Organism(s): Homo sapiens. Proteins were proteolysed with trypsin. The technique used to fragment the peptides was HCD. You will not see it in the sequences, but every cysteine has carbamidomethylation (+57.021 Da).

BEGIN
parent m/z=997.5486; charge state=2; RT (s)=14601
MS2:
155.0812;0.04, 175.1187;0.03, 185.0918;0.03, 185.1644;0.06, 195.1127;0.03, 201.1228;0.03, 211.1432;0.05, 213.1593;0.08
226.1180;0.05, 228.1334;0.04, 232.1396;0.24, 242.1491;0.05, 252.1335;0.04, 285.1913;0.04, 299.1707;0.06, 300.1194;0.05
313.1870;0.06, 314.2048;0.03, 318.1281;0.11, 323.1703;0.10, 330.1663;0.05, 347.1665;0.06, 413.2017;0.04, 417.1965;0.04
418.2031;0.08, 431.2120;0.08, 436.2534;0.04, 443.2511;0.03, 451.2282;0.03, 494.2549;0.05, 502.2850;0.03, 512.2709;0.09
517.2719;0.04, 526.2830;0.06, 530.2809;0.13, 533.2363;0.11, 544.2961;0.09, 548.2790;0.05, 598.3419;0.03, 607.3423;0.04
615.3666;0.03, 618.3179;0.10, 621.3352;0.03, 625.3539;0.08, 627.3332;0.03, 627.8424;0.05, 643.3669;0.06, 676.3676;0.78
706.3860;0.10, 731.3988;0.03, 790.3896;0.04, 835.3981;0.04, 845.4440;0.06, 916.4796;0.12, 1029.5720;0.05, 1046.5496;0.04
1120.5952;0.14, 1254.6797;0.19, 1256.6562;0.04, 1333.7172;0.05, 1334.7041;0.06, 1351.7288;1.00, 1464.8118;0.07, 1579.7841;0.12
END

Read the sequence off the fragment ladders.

The precursor appears at m/z 997.5486 with charge 2+; its neutral mass is 1993.083 Da.

Here is the y series, read from the C-terminus and starting from water plus a proton (19.018):
y1 175.1187: +156.1009 = R
y2 232.1396: +57.0209 = G
y3 347.1665: +115.0269 = a gap consistent with D
y4 418.2031: +71.0366 = A
y5 517.2719: +99.0688 = V
y6 618.3179: +101.0460 = T
y7 731.3988: +113.0809 = L/I
y8 845.4440: +114.0452 = N
y9 916.4796: +71.0356 = A
y10 1029.5720: +113.0924 = L/I
y12 1254.6797: +225.1077 = possibly P + Q (order not shown)
y13 1351.7288: +97.0491 = P
y14 1464.8118: +113.0830 = L/I
Last y -> MH+ (whole peptide): 529.28 = a stretch that the mass alone does not identify

b fragments, read from the N-terminus, starting with one proton (1.007):
b2 213.1593: +212.1520 = possibly L/I + V (order not shown)
b3 314.2048: +101.0455 = T
b5 530.2809: +216.0761 = possibly D + T, or E + S (order not shown)
b6 643.3669: +113.0860 = L/I

Sequence with mass gaps: (212.1520 Da)T(216.0761 Da)LP(225.1077 Da)LANLTVA(115.0269 Da)GR. Read L as L or I.

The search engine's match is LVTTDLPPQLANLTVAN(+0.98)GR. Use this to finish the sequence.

LV weighs 212.152, for the gap of 212.1520.
TD weighs 216.075, for the gap of 216.0761.
PQ weighs 225.111, for the gap of 225.1077.
N(+0.98) weighs 115.027, for the gap of 115.0269.
Whole peptide: calculated 1993.084 Da, measured 1993.083.

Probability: 0.99
Marked peaks: 1351.7288 y13, 676.3676 y13++, 232.1396 y2, 1254.6797 y12, 530.2809 b5, 916.4796 y9, 318.1281 internal-TTD, 323.1703 internal-PPQ, 618.3179 y6, 512.2709 b5-H2O, 418.2031 y4, 431.2120 internal-TTDL, 625.3539 b6-H2O, 213.1593 b2, 1464.8118 y14, 299.1707 internal-LAN, 1334.7041 y13-NH3, 313.1870 internal-QLA, 845.4440 y8, 643.3669 b6, 347.1665 y3, 185.1644 a2, 211.1432 internal-LP, 1029.5720 y10, 300.1194 internal-TTD-H2O, 627.8424 y12++, 242.1491 internal-QL, 226.1180 internal-PQ, 1333.7172 y13-H2O, 330.1663 internal-TDL, 517.2719 y5, 436.2534 internal-LPPQ, 417.1965 internal-VTTD, 228.1334 internal-NL, 314.2048 b3, 621.3352 internal-PPQLAN, 175.1187 y1, 731.3988 y7, 195.1127 internal-PP, 502.2850 a5, 615.3666 a6, 201.1228 internal-VT